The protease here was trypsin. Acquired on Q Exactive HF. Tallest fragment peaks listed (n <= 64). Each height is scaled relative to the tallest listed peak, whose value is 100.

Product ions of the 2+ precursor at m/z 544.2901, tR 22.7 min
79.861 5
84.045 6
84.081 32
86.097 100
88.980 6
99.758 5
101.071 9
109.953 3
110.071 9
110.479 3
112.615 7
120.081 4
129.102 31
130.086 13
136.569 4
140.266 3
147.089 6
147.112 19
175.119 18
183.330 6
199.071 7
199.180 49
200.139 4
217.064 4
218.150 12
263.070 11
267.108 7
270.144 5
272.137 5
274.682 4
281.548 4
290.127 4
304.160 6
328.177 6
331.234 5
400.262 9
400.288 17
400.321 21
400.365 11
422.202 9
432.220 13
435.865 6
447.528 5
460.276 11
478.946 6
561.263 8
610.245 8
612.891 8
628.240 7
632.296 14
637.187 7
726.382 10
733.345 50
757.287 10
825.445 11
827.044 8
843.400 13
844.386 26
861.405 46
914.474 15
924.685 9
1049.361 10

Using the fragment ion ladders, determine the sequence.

Neutral mass 1086.566 Da (precursor m/z 544.2901, 2+).

y ladder (C-terminus first), start = water + proton (19.018):
y1 175.119: +156.101 = R
y2 304.160: +129.041 = E
y3 432.220: +128.060 = Q
y4 561.263: +129.043 = E
y5 632.296: +71.033 = A
y6 733.345: +101.049 = T
y7 861.405: +128.060 = Q
Mass difference, last y ion to MH+: 226.17 = tentatively L/I + L/I

Putting the steps together: [gap 226.17]QTAEQER. This is not a full sequence.

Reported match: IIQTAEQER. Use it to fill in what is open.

The gap of 226.17 is II, calculated 226.168.
Calculated mass 1086.567 Da; observed 1086.566 Da.

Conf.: very high
Identified fragments:
84.045	imm E-H2O
86.097	imm L/I
101.071	imm Q
175.119	y1
199.180	a2
304.160	y2
422.202	y7-H2O 2+
432.220	y3
561.263	y4
632.296	y5
733.345	y6
843.400	y7-H2O
844.386	y7-NH3
861.405	y7
Probably mixed in: M(ox)DVEHEIAK, charge 2, m/z 544.26; its peaks: y1 147.112, y2 218.150, b2 263.070, y3 331.234, y4 460.276, b5 628.240, y6 726.382, y7 825.445